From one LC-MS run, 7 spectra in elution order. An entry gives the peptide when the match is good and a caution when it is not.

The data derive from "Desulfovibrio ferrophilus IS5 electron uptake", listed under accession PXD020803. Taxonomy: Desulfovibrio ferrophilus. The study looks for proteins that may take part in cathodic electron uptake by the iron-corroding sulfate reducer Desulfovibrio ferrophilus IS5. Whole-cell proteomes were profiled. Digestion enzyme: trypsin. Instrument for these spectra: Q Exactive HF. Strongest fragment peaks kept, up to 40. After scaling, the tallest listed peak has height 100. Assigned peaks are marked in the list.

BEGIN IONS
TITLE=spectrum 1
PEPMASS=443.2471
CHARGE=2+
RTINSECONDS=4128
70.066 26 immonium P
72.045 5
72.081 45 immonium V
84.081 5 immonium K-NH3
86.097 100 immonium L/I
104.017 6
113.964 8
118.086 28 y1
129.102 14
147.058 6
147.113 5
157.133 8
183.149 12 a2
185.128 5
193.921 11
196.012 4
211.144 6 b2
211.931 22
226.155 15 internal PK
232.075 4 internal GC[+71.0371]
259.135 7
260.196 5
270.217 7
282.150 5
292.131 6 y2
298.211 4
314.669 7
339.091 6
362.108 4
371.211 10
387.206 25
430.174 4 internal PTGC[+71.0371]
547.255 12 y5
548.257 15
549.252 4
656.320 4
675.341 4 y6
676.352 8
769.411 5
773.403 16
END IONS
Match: LPKPTGC[+71.0371]V
Assignment confidence: 40%

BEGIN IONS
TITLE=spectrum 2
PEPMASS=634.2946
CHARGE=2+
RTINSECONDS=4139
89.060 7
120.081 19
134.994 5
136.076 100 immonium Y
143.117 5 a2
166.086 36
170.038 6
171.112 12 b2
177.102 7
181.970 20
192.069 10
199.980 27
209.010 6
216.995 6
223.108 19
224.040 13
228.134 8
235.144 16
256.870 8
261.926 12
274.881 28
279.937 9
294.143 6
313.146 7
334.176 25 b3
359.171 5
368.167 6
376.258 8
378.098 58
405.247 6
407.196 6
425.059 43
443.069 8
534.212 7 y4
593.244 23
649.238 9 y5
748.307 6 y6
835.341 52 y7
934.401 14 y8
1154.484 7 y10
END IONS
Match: LGYVSVDRDED
Assignment confidence: 99%

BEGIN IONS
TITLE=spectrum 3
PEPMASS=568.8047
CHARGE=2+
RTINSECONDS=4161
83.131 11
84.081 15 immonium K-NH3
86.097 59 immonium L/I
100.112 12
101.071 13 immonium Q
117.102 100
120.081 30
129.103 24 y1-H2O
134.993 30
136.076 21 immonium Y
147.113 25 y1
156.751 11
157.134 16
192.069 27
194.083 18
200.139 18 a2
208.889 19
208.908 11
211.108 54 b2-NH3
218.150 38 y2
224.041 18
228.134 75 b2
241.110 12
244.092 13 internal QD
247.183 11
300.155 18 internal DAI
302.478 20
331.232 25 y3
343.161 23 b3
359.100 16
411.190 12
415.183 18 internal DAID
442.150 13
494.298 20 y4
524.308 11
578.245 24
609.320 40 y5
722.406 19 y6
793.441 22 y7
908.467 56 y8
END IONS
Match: VQDAIDYIAK with an M+1 precursor
Assignment confidence: 99%

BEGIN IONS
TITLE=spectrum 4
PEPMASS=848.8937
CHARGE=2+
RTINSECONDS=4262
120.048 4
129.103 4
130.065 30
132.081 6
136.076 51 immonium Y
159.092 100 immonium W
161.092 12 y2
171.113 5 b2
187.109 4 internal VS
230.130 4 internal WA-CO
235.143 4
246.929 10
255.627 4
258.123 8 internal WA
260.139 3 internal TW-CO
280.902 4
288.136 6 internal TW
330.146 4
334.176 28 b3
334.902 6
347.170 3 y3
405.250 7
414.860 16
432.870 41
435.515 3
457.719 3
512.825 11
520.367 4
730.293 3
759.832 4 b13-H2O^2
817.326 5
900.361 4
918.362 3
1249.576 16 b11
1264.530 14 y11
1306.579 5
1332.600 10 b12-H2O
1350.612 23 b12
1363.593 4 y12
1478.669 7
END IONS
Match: LGYVSVDRDEDTWAA
Assignment confidence: 80%

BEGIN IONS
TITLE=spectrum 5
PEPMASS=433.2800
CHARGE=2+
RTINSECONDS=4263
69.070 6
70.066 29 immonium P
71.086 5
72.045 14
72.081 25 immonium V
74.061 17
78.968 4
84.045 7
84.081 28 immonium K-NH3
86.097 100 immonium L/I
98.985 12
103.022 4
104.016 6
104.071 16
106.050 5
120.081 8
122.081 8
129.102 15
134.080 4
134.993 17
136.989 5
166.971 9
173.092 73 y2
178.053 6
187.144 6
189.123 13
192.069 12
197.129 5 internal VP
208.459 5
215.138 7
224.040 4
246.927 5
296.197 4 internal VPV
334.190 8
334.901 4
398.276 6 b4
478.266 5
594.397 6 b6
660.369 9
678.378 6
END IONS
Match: KLGVPVVPG
Assignment confidence: 60%

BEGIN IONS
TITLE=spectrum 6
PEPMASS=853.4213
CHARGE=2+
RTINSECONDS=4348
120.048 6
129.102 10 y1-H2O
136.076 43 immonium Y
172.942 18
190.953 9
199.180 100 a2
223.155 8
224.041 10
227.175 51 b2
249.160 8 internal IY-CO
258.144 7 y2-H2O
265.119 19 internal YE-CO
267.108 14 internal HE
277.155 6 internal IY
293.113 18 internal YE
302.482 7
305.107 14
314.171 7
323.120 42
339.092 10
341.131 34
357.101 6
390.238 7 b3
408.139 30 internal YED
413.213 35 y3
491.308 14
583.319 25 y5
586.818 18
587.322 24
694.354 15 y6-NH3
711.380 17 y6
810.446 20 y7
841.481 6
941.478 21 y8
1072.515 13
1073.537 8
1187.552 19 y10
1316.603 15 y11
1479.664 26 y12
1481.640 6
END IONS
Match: IIYEDMMVQGIHEK
Assignment confidence: 99%

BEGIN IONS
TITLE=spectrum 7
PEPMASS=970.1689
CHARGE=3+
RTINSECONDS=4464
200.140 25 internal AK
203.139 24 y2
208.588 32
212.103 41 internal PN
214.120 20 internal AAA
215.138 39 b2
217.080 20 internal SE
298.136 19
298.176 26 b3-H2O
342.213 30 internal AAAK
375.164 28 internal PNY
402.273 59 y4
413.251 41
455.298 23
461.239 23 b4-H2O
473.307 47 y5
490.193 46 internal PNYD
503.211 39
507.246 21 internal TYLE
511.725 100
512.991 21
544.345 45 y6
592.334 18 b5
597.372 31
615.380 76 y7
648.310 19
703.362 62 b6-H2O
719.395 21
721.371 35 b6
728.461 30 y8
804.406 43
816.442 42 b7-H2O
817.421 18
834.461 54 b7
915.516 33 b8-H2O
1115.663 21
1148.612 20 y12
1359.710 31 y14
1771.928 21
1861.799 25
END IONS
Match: TITYLEIVSEVGDEPNYDAAIAAAKAAL
Assignment confidence: 90%